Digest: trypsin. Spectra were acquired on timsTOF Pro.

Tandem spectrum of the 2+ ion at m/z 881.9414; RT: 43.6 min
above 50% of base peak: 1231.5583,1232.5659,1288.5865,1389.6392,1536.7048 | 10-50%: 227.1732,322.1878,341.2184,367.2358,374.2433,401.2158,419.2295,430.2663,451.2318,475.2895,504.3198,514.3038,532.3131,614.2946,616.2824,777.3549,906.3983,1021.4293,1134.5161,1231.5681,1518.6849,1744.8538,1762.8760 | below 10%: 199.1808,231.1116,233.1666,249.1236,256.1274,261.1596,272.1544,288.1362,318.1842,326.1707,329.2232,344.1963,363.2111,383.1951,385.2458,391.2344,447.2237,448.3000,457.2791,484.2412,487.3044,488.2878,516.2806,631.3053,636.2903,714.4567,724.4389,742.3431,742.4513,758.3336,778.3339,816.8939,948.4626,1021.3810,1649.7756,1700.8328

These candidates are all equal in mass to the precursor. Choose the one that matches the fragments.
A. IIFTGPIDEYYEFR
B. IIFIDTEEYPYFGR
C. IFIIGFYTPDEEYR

Candidate A. Match counts for b and y ions: 18 for A, 5 for B and 4 for C.

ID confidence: very strong
Peaks accounted for:
199.1808 a2
227.1732 b2
231.1116 internal FT-18
233.1666 internal IF-28
249.1236 internal FT
256.1274 internal TGP
261.1596 internal IF
322.1878 y2
326.1707 internal PID
374.2433 b3
383.1951 internal GPID
419.2295 internal IFTG
451.2318 y3
457.2791 b4-18
475.2895 b4
504.3198 a5
514.3038 b5-18
532.3131 b5
614.2946 y4
616.2824 y9^2
636.2903 y10-17^2
714.4567 a7
724.4389 b7-18
742.4513 b7
777.3549 y5
816.8939 y13-17^2
906.3983 y6
1021.4293 y7
1134.5161 y8
1231.5583 y9
1232.5659 y9 isotope
1288.5865 y10
1389.6392 y11
1518.6849 y12-18
1536.7048 y12
1649.7756 y13
1762.8760 p